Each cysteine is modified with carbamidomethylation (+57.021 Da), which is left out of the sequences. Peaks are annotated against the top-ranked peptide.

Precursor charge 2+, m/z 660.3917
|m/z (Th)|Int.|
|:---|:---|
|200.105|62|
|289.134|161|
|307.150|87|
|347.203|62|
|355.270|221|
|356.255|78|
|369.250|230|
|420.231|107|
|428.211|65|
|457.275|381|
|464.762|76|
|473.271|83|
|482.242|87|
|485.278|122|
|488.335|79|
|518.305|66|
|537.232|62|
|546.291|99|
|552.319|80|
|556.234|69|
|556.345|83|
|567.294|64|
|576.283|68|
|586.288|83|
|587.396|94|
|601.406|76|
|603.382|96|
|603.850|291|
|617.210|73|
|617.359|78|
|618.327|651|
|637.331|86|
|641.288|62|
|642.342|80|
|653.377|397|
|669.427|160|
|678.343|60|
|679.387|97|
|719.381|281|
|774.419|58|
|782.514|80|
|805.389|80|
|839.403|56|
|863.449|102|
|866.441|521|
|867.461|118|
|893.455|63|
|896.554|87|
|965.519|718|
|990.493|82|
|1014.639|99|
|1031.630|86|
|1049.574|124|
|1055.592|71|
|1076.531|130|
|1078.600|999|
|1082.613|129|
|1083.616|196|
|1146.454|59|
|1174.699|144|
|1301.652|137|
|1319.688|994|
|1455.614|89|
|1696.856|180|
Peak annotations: {"420.23": "y3", "618.33": "y5", "719.38": "y6", "866.44": "y7", "965.52": "y8", "1078.60": "y9", "603.85": "y10^2", "355.27": "b3", "601.41": "b5", "289.13": "y2-H2O"}
Plausible peptides:
#1 IKIVFTPTICK (confident, 99%)
Theoretical neutral mass: 1318.7683 Da; Cleavages seen: 7 of 10; Protein: Latent-transforming growth factor beta-binding protein 2 (LTBP2, Q14767); Protein positions: 351-361; Protein's organism: Homo sapiens; Order not shown by the fragments: P7-T8, I9-K11

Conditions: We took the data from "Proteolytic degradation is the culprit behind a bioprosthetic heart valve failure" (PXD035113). Source organism: Homo sapiens. Protease: trypsin. Measurements were performed with maXis as the instrument.